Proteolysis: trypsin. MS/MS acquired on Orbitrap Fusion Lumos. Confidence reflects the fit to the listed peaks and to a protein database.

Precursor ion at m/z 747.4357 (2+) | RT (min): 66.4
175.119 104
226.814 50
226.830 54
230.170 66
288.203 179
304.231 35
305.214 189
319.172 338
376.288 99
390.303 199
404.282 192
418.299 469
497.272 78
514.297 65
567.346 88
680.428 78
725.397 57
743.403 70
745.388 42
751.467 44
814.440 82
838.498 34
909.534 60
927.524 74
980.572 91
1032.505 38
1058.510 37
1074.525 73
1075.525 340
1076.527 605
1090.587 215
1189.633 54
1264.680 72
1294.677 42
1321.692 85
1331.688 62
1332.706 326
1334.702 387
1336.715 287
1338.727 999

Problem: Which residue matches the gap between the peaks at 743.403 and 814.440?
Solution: The two peaks differ by 71.037; this matches alanine (A), residue mass 71.037.

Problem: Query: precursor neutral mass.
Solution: Neutral mass = 2 × (m/z − 1.00728) = 1492.857 Da.

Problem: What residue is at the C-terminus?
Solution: It is arginine (R).

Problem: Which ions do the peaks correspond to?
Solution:
175.12: y1
288.20: y2
305.21: cleaved tag
376.29: a1
404.28: b1
497.27: y4-NH3
514.30: y4
567.35: b2
680.43: b3
725.40: y7-H2O
743.40: y7
751.47: b4
814.44: y8
838.50: b5
909.53: b6
927.52: y9
980.57: b7
1090.59: y10

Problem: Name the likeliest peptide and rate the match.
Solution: [TMTpro]-VYLASAAPEIR
Probability correct: 0.99

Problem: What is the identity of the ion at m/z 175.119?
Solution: The ion at m/z 175.119 is y1, corresponding to the last residue (R), charge 1+.

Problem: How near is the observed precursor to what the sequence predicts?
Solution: Calculated m/z: 747.4360; error: -0.4 ppm.